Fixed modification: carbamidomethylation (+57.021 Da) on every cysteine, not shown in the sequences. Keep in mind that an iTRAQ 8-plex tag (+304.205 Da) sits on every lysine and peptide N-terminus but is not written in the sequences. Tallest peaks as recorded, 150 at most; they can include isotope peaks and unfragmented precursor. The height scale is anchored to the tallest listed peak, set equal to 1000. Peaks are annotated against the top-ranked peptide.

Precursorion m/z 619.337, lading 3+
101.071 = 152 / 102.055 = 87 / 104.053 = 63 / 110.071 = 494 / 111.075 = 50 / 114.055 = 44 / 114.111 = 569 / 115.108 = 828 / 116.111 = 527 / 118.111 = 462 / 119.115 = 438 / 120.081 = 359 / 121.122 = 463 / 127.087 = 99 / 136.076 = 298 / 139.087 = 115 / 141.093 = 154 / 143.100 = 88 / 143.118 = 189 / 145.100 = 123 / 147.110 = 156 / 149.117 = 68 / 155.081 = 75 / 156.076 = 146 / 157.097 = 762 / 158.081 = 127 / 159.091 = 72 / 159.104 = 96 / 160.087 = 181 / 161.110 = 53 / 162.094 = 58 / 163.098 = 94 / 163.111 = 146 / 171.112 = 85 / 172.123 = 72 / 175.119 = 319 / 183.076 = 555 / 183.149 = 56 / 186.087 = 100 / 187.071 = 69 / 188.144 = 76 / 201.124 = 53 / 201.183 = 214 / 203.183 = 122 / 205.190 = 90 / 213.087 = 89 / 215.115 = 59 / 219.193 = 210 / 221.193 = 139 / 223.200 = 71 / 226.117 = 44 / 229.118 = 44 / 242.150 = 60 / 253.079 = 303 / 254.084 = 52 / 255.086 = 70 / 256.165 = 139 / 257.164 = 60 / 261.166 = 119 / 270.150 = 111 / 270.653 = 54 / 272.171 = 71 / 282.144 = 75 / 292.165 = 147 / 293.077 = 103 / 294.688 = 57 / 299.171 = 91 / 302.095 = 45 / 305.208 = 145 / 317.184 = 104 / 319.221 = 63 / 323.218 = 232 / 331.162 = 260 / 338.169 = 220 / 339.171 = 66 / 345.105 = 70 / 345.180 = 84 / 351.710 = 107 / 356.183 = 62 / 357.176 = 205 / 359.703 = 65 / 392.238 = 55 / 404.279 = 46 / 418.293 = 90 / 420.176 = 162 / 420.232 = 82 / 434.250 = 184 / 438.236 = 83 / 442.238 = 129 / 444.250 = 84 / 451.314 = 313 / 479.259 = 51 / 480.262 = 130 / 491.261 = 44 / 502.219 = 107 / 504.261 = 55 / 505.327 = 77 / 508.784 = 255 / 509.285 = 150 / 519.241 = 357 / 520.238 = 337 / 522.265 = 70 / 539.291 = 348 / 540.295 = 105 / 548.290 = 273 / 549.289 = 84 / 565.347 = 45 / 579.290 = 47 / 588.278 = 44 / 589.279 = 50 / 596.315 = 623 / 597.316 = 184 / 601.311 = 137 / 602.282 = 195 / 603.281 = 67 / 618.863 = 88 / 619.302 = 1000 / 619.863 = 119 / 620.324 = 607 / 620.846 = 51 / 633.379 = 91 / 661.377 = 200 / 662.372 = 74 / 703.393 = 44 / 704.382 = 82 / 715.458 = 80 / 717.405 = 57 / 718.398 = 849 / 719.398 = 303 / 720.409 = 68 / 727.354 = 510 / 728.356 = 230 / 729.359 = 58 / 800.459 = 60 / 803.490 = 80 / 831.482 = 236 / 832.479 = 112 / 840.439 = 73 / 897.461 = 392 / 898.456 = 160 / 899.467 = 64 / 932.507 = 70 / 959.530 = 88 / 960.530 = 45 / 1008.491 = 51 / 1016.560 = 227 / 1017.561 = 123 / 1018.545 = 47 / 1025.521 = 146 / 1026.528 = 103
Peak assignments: no ion series assigned
Peptide matches: unassigned
Measured neutral mass: 1854.989 Da

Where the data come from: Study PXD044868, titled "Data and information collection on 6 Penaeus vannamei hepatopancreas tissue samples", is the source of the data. Species: Penaeus vannamei. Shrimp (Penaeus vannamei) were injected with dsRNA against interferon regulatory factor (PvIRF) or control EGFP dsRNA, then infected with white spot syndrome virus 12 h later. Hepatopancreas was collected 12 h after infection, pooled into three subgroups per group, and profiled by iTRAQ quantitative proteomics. Experimental condition: material: hepatopancreas; treatment: white spot syndrome virus infection; time: 12 h post infection. Protein digestion was performed with trypsin. What were the spectra measured on? Q Exactive HF.